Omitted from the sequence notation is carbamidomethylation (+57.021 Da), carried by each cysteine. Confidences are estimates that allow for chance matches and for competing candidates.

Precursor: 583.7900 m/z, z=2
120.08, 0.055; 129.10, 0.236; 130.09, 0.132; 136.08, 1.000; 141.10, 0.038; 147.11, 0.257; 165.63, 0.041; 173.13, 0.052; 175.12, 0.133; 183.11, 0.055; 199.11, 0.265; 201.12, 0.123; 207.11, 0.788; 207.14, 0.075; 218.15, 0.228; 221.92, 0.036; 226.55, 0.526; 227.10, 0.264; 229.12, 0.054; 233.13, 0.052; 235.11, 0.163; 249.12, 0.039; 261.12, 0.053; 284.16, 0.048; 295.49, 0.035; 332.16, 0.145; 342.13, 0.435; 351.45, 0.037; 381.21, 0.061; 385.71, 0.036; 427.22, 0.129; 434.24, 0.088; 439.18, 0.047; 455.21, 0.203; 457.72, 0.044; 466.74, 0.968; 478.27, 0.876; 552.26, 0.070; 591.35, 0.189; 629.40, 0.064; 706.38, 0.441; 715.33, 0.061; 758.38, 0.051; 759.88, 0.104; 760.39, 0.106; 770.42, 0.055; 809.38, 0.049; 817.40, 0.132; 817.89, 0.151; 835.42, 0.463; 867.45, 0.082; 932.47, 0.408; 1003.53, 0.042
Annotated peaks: {"y1 +K": 147.11, "y2 +A": 218.15, "y3 +Y": 381.21, "y4 +P": 478.27, "y5 +I": 591.35, "y6 +D": 706.38, "y7 +E": 835.42, "y8 +P": 932.47, "y8++": 466.74, "b2 +YA": 235.11, "b3 +P": 332.16, "y1-H2O": 129.10, "y1-NH3": 130.09, "y2-NH3": 201.12, "y7-H2O": 817.40, "a2": 207.11, "int. PE-CO": 199.11, "int. PE": 227.10, "int. DI": 229.12, "int. PY-CO": 233.13, "int. PY": 261.12, "int. PED": 342.13, "int. PEDI": 455.21, "int. PEDIP": 552.26, "int. PEDIPY": 715.33, "imm Y": 136.08}
Possible identities: {"YAPEDIPYAK": 0.65, "YAPEDLPYAK": 0.30}
The sequence fits with Ile and with Leu.

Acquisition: Biological source: Fomitopsis pinicola. Proteins were cut into peptides with trypsin. MS/MS acquired on Orbitrap Exploris 480.